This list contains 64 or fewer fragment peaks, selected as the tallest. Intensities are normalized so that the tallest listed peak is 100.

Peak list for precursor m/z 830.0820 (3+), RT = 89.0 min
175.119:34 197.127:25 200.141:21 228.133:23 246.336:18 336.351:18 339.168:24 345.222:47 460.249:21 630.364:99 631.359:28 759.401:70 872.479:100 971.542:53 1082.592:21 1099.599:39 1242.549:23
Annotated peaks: 175.119 [y1 +R], 345.222 [y3 +AV], 460.249 [y4 +D], 630.364 [y6 +GL], 759.401 [y7 +E], 872.479 [y8 +L], 971.542 [y9 +V], 1099.599 [y10 +Q], 1082.592 [y10-NH3], 339.168 [b3-H2O], 228.133 [internal-IN]
Top candidate: EININNYNDDAIQVLEGLDAVR - strong, 90%
Elemental formula: C106H170N30O39 | Monoisotopic mass: 2487.2241 Da | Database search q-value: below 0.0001 | Protein match: DNA topoisomerase 4 subunit B (parE, Q59961) | Position in protein: 5-26 | Species: Streptococcus pneumoniae | Neutral mass: 2487.224 Da | Residues whose order the peaks leave open: E1-I12, G17-L18, A20-V21

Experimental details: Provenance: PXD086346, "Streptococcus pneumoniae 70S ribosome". Species sampled: Streptococcus pneumoniae TIGR4. Recorded for this sample: strain: TIGR4; material: purified 70S ribosome; extract: in-gel trypsin digest, three gel slices. Cleavage enzyme: trypsin. The instrument was Q Exactive HF.